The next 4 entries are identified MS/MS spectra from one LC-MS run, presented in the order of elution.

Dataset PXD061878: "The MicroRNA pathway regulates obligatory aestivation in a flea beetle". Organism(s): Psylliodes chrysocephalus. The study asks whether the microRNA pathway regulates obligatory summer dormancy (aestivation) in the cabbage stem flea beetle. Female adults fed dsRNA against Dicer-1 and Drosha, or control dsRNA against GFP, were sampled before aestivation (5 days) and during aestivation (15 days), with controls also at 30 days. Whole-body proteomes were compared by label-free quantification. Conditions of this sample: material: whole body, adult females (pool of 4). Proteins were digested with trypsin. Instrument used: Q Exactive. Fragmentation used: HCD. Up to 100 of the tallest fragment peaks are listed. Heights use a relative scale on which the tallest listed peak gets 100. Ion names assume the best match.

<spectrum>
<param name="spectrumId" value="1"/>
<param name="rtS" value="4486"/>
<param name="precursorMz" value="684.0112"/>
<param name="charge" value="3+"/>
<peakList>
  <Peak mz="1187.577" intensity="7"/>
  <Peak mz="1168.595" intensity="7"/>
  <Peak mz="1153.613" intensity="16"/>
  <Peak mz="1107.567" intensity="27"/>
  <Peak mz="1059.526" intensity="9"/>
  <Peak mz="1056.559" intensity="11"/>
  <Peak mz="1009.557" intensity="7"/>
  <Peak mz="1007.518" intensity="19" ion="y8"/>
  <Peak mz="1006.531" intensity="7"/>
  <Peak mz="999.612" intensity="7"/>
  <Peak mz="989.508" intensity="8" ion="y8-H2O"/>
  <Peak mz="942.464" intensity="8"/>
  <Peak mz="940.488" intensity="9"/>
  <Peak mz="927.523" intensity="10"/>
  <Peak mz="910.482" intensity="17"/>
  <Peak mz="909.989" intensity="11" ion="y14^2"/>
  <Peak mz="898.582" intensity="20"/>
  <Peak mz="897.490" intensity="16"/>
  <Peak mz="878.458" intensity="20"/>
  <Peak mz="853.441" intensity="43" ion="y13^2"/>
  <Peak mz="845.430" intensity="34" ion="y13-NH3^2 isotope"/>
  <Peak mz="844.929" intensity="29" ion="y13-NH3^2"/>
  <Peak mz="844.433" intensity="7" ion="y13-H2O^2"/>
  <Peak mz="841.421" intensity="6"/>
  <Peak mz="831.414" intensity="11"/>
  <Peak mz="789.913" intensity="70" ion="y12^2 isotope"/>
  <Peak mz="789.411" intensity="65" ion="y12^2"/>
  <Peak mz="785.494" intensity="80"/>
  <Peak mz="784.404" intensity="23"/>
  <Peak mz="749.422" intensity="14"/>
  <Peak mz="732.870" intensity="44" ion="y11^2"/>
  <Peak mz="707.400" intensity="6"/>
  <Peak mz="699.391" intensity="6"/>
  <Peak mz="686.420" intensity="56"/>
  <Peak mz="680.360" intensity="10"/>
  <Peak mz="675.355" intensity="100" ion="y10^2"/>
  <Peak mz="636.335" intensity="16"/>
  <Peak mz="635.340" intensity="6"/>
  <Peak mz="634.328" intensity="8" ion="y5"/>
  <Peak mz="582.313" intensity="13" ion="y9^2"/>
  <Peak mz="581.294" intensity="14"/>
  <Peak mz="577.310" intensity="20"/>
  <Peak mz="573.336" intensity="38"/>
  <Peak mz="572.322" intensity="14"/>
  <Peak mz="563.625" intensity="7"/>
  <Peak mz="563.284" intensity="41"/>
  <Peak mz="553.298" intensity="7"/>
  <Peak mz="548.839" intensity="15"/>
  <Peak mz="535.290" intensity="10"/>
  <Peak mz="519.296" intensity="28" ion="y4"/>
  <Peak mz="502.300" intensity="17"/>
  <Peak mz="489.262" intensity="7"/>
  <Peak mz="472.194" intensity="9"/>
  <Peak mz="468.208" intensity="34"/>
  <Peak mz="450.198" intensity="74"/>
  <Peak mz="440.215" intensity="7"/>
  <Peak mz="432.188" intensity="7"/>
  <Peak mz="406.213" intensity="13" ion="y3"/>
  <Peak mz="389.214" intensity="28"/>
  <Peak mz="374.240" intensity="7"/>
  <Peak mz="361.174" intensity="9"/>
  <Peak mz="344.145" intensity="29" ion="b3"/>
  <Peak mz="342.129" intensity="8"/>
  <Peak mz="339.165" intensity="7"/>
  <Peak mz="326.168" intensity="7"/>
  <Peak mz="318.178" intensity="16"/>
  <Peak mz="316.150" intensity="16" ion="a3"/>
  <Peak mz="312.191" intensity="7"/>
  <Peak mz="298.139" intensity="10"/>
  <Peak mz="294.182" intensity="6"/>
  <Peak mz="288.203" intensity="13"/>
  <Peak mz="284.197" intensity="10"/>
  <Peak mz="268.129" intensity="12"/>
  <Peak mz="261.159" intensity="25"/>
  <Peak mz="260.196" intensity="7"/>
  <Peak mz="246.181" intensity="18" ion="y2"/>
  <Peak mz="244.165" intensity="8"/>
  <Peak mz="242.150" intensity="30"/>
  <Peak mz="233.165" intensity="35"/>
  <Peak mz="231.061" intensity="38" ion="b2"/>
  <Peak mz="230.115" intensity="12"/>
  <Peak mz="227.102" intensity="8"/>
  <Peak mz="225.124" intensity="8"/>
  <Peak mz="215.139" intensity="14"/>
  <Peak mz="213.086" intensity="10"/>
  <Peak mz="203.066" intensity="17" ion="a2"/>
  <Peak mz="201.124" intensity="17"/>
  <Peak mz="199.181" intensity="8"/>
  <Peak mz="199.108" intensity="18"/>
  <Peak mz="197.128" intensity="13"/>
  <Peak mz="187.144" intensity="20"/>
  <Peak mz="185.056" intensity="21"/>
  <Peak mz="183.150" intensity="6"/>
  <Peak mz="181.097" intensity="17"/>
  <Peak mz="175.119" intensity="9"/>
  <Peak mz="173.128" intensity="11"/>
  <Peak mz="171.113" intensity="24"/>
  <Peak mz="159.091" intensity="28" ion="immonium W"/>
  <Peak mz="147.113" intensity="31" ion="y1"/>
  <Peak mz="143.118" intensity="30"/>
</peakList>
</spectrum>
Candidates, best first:
1. DDLQLDWRPLYDLC[Carbamidomethyl]VK picked at isotope +1 (0.99)
Modifications: carbamidomethylation on C14 | Chemical formula: C92H141N23O28S | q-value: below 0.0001 | Stretches of unproven order: P9-Y11

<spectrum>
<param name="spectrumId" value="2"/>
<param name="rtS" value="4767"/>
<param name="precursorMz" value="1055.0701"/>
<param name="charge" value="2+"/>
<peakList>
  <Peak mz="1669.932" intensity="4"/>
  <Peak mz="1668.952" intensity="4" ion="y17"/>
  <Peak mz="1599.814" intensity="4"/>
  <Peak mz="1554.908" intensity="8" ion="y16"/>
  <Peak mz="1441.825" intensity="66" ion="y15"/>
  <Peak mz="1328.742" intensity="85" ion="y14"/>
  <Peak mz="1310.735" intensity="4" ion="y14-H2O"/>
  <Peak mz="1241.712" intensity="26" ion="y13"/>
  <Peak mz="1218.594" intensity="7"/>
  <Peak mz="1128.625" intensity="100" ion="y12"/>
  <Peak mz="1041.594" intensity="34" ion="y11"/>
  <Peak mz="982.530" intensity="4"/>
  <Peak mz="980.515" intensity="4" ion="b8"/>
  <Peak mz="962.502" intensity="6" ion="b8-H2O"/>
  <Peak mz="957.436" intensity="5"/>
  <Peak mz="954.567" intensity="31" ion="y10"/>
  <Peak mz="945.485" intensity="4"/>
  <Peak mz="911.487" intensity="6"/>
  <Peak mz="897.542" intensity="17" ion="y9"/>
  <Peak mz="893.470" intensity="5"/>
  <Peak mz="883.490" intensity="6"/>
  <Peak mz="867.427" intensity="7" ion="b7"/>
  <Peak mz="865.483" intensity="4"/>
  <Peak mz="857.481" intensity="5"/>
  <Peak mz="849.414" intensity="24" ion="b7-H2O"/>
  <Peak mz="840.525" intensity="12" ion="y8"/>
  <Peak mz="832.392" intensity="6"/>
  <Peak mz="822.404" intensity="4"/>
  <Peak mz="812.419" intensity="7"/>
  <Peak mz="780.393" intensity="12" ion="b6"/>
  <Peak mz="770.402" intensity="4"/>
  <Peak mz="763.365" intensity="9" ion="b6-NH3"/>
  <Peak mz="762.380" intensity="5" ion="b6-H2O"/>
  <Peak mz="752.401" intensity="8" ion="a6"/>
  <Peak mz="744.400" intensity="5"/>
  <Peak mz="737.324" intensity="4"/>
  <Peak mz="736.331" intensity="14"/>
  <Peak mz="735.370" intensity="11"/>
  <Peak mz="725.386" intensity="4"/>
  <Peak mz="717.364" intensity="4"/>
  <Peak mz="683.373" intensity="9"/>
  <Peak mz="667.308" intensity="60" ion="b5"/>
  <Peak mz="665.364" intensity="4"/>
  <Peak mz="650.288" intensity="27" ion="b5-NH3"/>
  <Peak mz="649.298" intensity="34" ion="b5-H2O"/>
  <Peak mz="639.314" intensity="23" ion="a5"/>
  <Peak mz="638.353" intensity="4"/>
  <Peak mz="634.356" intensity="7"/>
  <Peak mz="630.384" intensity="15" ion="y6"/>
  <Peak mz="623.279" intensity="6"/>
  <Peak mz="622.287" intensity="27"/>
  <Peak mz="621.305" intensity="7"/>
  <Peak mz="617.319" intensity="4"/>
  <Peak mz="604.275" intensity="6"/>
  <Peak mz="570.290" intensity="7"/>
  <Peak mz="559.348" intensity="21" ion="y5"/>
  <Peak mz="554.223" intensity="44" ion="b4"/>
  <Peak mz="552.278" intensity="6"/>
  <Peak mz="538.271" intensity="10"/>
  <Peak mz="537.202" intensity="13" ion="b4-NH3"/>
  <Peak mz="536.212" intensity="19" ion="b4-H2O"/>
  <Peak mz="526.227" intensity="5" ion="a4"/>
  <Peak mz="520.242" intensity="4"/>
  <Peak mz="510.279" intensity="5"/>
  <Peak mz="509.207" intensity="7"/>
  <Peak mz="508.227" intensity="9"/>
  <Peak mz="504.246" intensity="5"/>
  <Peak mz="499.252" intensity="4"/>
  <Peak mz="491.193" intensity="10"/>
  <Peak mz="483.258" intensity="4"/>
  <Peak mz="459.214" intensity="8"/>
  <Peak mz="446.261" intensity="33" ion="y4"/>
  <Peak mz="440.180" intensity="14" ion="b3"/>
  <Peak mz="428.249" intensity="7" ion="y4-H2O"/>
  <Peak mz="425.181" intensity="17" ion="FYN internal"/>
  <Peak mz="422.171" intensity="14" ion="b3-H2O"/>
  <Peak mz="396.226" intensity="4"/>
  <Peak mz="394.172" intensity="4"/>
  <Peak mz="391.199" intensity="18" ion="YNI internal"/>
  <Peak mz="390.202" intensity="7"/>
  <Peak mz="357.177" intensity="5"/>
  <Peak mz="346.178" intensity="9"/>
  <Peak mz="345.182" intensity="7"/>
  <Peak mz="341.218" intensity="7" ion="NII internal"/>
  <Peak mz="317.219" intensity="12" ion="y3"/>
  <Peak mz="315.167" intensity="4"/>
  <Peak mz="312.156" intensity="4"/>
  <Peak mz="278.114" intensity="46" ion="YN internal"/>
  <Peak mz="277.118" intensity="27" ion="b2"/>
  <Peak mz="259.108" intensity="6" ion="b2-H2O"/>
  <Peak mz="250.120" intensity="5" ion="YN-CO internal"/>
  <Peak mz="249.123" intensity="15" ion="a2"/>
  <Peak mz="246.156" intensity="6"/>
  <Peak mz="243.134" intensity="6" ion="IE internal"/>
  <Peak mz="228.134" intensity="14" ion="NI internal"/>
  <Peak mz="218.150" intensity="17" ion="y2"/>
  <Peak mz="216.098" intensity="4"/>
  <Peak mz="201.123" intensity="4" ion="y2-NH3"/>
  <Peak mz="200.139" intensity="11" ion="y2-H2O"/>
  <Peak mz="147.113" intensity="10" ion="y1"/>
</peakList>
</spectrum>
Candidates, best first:
1. EFYNIISISSGGPLAIEVAK picked at isotope +1 (0.99)
Modifications: none | Chemical formula: C97H154N22O30 | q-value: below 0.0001 | Stretches of unproven order: E1-F2, P13-L14

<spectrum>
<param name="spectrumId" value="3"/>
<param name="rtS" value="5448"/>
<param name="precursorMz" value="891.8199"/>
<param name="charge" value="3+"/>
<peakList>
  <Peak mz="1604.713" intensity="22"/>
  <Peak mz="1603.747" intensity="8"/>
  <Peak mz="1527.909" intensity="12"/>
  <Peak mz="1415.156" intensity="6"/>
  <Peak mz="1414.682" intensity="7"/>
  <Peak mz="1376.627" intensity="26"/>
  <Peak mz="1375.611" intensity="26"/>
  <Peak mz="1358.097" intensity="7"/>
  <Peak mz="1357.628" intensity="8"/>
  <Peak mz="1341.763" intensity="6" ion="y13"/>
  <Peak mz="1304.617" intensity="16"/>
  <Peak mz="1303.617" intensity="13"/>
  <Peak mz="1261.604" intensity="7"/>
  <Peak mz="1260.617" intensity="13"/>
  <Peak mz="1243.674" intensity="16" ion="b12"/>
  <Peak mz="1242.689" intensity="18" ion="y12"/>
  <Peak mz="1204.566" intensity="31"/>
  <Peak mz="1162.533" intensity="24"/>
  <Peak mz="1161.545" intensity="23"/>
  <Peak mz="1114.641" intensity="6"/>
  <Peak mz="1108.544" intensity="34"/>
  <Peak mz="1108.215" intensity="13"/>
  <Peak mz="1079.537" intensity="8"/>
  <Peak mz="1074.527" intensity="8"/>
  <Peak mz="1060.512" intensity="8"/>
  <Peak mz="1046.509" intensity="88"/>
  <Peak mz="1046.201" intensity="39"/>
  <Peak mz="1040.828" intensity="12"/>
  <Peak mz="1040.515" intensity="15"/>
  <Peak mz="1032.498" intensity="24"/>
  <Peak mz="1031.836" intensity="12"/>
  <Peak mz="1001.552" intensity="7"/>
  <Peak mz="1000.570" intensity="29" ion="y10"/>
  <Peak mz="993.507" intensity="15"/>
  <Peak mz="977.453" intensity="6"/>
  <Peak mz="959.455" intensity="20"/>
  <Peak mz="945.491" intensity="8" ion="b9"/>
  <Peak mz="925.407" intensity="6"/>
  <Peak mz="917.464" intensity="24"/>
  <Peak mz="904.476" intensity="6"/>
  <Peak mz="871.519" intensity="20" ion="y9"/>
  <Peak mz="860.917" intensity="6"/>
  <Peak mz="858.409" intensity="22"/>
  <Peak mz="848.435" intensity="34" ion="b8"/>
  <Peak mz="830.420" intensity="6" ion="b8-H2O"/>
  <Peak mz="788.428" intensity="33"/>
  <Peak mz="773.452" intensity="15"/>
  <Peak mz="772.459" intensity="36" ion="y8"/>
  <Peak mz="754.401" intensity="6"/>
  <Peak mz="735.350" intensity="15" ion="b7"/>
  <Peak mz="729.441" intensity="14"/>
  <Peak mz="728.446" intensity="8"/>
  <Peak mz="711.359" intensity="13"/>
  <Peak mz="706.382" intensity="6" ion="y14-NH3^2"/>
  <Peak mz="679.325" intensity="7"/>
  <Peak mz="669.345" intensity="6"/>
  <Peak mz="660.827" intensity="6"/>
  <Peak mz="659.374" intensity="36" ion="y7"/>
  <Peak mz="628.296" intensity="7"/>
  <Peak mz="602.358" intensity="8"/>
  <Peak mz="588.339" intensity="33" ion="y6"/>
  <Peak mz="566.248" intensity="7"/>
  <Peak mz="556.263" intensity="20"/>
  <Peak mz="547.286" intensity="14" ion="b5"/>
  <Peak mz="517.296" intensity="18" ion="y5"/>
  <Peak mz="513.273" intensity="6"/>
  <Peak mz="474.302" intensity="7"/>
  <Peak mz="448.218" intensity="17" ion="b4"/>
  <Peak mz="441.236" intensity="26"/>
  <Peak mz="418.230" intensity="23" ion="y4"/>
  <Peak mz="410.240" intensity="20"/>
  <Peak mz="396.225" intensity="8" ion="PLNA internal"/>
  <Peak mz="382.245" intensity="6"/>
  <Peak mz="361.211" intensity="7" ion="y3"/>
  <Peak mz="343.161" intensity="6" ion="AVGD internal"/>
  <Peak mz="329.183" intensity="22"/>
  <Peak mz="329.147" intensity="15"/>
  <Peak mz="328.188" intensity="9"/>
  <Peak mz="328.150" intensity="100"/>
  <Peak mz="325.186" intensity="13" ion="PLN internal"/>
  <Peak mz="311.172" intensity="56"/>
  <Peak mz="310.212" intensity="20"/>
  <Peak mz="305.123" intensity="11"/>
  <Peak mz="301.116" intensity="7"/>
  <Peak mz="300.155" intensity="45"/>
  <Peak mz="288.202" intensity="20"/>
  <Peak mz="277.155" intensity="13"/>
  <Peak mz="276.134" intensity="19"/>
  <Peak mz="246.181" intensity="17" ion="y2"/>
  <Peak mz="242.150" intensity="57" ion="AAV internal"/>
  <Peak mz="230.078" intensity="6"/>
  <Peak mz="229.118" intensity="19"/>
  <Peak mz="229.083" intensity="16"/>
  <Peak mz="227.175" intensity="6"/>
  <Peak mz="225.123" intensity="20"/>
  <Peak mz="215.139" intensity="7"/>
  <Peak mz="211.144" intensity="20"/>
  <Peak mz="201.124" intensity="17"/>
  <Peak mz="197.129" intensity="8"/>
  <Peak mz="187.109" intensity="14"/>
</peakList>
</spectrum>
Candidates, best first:
1. TAFQVGMLPLNASVEIEVIAAVGDVK picked at isotope +2 (0.98)
Modifications: none | Chemical formula: C120H199N29O37S | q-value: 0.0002 | Stretches of unproven order: T1-Q4, G6-M7, L10-A12, E15-I16, V25-K26

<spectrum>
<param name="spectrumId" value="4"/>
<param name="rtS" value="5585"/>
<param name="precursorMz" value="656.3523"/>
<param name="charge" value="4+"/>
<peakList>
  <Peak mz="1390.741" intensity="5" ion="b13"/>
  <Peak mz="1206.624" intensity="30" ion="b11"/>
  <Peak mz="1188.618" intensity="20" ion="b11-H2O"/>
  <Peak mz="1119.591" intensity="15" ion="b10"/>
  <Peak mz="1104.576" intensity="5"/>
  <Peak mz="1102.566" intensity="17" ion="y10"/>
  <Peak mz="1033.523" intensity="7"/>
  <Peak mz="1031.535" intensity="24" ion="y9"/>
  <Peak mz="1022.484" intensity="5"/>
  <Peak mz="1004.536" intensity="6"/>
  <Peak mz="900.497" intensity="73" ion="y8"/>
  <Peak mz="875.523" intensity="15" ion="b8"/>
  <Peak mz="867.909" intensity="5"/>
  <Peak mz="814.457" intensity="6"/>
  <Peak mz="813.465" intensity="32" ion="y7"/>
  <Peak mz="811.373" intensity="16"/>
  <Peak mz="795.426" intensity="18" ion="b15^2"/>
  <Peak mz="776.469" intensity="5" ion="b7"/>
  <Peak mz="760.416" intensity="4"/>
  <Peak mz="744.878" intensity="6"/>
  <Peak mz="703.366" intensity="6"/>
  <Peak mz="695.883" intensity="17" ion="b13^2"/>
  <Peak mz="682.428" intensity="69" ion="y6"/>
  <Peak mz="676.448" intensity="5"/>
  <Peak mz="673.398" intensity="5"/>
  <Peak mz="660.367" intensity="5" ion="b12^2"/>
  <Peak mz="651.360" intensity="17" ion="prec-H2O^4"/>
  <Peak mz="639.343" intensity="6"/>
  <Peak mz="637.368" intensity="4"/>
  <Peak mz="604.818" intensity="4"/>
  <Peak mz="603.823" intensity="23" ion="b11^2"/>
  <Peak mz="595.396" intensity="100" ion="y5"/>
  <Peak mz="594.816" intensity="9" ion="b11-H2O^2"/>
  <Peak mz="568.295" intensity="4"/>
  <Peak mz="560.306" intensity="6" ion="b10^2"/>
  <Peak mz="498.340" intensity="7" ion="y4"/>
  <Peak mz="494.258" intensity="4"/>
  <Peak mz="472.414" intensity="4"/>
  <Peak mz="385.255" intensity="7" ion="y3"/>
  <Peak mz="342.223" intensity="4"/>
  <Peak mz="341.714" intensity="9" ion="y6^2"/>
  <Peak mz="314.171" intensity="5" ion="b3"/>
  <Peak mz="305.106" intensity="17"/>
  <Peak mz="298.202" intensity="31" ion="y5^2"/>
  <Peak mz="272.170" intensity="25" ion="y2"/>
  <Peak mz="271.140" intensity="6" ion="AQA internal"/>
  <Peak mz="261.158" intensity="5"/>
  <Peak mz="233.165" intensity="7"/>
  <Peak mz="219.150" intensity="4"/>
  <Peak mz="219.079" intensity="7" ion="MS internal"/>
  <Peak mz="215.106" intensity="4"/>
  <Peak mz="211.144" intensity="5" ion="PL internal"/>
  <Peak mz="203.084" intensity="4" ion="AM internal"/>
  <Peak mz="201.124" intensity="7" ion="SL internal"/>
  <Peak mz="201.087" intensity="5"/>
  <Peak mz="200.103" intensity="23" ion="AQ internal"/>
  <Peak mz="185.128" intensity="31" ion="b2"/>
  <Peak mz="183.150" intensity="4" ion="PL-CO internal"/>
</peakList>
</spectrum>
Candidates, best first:
1. ALELVHIVEDSLAQAMSMSPLLPR picked at isotope +2 (0.99)
Modifications: none | Chemical formula: C115H194N30O35S2 | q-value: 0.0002 | Stretches of unproven order: A1-L2, L4-I7, E9-D10, P23-R24